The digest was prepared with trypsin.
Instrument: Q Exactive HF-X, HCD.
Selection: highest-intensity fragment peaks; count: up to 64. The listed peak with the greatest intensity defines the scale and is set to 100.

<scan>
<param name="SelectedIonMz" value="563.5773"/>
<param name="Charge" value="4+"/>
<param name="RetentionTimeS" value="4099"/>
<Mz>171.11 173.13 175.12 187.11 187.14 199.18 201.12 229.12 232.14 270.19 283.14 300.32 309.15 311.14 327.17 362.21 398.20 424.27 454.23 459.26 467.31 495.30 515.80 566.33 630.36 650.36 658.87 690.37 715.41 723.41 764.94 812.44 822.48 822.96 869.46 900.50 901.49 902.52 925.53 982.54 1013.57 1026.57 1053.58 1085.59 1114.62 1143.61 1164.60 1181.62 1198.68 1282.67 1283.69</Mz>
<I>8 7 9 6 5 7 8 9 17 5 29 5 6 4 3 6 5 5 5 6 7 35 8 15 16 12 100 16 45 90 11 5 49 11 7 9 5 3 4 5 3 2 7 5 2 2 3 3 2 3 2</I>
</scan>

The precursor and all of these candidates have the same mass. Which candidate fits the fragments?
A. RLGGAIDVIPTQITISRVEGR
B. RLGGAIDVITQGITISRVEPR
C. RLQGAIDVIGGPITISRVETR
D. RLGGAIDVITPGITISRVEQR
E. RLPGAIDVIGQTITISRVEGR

(E)

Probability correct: 99%
Peak labels: y12 2+ = 658.87 | b7 = 723.41 | b8 = 822.48 | y13 2+ = 715.41 | b5 = 495.30 | y2 = 232.14 | y11 2+ = 630.36 | y10 2+ = 566.33 | y12-NH3 2+ = 650.36 | y14 2+ = 764.94 | y1 = 175.12 | int. ID = 229.12 | int. IS = 201.12 | int. IG = 171.11 | y9 2+ = 515.80 | int. IS-CO = 173.13 | a5 = 467.31 | y8 2+ = 459.26 | b7 2+ = 362.21 | b4 = 424.27 | b2 = 270.19 | int. PGAID = 454.23 | y19-H2O 2+ = 982.54 | y9-NH3 = 1013.57 | y10-NH3 = 1114.62